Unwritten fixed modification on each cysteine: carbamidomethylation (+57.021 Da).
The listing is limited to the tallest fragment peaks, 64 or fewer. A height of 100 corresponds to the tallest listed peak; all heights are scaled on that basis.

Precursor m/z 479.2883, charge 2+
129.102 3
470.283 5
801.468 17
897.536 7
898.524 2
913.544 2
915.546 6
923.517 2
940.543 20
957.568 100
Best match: RTAGAIRGR
Confidence in the match: tentative
Alternatives: nothing close
Measured neutral mass: 956.562 Da
Annotation:
y8 801.468
precursor-H2O++ 470.283
precursor 957.568

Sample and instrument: The material is from Homo sapiens. Was there a digestion step? No, the peptides were measured without protease treatment. Instrument used: Orbitrap Fusion Lumos.